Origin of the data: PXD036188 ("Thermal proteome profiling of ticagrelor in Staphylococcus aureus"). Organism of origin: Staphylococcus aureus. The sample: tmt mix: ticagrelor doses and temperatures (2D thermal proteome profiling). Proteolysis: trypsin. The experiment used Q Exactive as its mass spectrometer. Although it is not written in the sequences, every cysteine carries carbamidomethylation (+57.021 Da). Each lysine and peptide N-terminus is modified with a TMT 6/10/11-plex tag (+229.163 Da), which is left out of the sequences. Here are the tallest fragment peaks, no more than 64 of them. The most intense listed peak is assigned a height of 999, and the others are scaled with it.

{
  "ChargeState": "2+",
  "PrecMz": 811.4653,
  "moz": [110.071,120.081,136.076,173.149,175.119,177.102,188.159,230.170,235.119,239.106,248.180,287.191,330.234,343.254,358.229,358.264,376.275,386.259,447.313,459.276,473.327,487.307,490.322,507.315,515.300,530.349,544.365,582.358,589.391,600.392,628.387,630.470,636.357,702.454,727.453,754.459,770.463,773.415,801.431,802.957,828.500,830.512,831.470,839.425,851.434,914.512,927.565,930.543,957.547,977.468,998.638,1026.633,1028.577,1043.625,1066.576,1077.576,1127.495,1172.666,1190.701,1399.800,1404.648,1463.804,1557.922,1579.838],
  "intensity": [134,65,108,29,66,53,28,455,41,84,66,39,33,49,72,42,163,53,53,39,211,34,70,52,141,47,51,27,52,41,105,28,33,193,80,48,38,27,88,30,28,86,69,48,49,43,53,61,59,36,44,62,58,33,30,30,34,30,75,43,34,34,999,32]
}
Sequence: GVEIVTEAM(ox)AK (prob. 99%)
PTMs: oxidation on M9
Monoisotopic mass: 1620.9162 Da
Intensity explained: 32%
Cleavages seen: 10 of 10
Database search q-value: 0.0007
Precursor neutral mass: 1620.916 Da
Order not shown by the fragments: none
Interpreted peaks:
| m/z | ion |
|---|---|
| 376.275 | y1 |
| 447.313 | y2 |
| 287.191 | b1 |
| 386.259 | b2 |
| 515.300 | b3 |
| 628.387 | b4 |
| 727.453 | b5 |
| 828.500 | b6 |
| 957.547 | b7 |
| 1028.577 | b8 |
| 530.349 | y3-CH4SO |
| 831.470 | y6-CH4SO |
| 930.543 | y7-CH4SO |
| 1043.625 | y8-CH4SO |
| 1172.666 | y9-CH4SO |
| 358.264 | a2 |
| 487.307 | a3 |
| 600.392 | a4 |
| 802.957 | prec-NH3^2 |
| 230.170 | tag ion |